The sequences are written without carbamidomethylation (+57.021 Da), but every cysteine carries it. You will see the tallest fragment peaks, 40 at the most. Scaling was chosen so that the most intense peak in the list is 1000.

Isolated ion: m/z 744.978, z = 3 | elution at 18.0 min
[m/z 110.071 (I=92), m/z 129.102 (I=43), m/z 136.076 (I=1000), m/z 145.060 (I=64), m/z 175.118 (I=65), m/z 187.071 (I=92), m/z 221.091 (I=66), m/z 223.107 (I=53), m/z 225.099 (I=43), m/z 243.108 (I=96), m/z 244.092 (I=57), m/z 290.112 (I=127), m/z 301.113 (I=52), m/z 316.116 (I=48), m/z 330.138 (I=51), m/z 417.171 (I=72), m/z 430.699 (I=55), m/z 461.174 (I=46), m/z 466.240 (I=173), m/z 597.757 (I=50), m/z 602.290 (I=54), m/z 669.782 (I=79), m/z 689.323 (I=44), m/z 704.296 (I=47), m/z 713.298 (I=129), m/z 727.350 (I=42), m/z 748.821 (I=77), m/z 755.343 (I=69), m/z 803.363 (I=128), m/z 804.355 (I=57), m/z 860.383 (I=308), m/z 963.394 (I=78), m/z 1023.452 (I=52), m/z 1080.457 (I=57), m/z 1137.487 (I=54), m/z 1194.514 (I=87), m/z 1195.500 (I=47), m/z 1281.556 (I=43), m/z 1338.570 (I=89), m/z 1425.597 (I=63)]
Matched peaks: imm(H) at 110.071, imm(Y) at 136.076, b2 at 145.060, internal GE at 187.071, internal YG at 221.091, y2-H2O at 225.099, y2 at 243.108, internal GGE at 244.092, b3-H2O at 290.112, internal GGGE at 301.113, internal GEE at 316.116, y3 at 330.138, y4 at 417.171, y10^2 at 430.699, b6-H2O at 461.174, y14^2 at 597.757, y6 at 602.290, y16^2 at 669.782, y7 at 689.323, y17-H2O^2 at 704.296, y17^2 at 713.298, y18^2 at 748.821, y9 at 803.363, y10 at 860.383, y23^2 at 963.394, y11 at 1023.452, y12 at 1080.457, y13 at 1137.487, y14 at 1194.514, y15 at 1281.556, y16 at 1338.570, y17 at 1425.597
Candidates:
1) GSYGGGEEASGSGGGYGGGSGKSSHS (confidence 99%)
Mods: none | Explained intensity: 86% | Protein match: Keratin, type I cytoskeletal 9 (KRT9, P35527) | Location: 598-623 | Species: Homo sapiens

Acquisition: The specimen is from Homo sapiens. Fragmentation mode: HCD.